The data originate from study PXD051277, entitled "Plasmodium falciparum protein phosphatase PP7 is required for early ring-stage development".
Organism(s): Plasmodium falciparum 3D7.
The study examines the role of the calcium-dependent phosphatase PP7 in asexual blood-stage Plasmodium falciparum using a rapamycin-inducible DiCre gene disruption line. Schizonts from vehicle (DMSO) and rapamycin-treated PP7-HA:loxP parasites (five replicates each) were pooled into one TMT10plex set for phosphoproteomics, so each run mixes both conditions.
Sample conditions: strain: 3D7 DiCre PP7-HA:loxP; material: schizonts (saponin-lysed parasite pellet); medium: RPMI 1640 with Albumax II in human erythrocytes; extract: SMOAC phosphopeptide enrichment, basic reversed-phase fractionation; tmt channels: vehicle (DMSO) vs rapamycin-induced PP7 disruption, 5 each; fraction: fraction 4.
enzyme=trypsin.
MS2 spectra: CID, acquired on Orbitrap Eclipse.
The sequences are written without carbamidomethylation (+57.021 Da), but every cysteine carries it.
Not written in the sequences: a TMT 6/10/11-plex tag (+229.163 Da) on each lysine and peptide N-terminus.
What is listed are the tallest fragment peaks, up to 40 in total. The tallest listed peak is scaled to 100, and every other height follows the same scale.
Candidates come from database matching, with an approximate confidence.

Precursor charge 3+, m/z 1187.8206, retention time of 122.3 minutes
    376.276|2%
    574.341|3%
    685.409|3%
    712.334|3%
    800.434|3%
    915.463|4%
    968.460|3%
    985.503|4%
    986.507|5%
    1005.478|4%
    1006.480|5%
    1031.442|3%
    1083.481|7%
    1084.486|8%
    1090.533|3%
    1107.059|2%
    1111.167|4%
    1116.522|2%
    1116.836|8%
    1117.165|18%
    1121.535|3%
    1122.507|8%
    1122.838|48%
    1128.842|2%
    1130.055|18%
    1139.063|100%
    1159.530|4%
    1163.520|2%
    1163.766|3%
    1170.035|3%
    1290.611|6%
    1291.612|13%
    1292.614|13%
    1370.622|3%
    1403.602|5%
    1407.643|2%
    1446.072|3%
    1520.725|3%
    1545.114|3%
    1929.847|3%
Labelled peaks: 376.28 y1 +K, 685.41 b5, 800.43 b6 +D, 915.46 b7 +D, 1159.53 b9 +ED, 1403.60 b11 +ED, 574.34 y3-H3PO4, 968.46 y6-H3PO4, 712.33 y10-H3PO4++
Best candidate: LGLGDDDEDEDNYMNDFGNHS(+79.97)NIS(+79.97)EK 90%
Mass error: +0.8 ppm
From protein: IWS1-like protein, putative (PF3D7_1108000, Q8IIS2)
Protein positions: 267-292
Species: Plasmodium falciparum
Neutral mass: 3560.440 Da